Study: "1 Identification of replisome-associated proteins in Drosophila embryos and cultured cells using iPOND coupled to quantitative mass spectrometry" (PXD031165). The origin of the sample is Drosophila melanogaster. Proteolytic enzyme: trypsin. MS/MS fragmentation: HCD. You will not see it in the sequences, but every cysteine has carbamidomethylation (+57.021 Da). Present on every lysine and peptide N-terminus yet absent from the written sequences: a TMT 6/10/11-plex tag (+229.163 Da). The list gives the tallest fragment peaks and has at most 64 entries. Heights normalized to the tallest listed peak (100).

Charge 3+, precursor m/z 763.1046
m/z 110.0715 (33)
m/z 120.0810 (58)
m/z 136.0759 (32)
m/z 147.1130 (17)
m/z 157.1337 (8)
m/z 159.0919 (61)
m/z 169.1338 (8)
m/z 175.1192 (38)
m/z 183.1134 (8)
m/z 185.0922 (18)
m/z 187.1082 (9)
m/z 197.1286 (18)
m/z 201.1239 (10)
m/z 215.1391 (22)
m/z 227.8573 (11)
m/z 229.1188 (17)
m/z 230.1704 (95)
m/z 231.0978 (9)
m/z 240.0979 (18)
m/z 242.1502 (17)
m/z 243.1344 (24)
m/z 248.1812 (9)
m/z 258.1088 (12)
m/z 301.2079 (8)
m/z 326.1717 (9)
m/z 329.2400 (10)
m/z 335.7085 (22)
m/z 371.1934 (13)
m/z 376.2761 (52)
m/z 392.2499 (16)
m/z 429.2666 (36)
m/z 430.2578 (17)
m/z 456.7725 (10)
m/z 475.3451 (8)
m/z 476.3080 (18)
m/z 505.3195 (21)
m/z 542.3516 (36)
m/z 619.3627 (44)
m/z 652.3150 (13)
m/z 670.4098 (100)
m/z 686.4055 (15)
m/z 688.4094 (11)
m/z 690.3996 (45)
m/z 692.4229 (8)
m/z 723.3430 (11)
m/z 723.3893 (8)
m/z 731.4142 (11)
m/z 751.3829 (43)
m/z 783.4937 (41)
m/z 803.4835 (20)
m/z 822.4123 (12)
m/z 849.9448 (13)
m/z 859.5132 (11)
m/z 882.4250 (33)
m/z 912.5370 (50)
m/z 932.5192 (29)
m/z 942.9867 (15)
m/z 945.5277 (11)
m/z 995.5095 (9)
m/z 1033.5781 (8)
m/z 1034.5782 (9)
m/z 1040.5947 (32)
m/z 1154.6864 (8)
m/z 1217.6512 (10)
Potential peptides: {"AQLQIEQLTTELANEK": "confident, 99%"}
Mods: only the fixed ones | Mass error: +3.6 ppm | Intensity explained: 44% | Cleavages seen: 14 of 15 | Residues whose order the peaks leave open: L8-T9
Labelled peaks: {"376.28": "y1", "505.32": "y2", "619.36": "y3", "690.40": "y4", "803.48": "y5", "932.52": "y6", "1033.58": "y7", "301.21": "b1", "429.27": "b2", "542.35": "b3", "670.41": "b4", "783.49": "b5", "912.54": "b6", "1040.59": "b7", "371.19": "internal-QIE", "230.17": "tag ion", "1034.58": "y7 iso1"}